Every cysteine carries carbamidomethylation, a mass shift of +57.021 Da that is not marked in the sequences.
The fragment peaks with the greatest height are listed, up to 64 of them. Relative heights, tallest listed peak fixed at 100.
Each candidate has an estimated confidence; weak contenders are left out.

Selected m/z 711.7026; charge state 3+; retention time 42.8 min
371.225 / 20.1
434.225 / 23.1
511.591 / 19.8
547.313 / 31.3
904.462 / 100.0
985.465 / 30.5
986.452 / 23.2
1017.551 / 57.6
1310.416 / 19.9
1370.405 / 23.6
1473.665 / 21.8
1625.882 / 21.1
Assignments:
m/z 434.225: y4
m/z 547.313: y5
m/z 904.462: y8
m/z 1017.551: y9
m/z 985.465: b11-H2O
m/z 986.452: b11-NH3
Match: STGVANDASLSLLDEILSEAK (prob. 60%) or other (prob. 40%)
Neutral mass: 2132.086 Da

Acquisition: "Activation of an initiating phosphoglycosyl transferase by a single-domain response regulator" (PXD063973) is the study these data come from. organism=Myxococcus xanthus DK 1622. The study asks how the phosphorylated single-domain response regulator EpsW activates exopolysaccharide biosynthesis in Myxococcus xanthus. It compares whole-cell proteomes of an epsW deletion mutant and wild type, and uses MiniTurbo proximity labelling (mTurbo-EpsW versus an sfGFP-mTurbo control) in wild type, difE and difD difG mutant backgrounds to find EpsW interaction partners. Recorded for this sample: strain: DK1622 background; material: cells. Protein cleavage by trypsin. The spectra come from Orbitrap Exploris 480, and fragmentation was by HCD.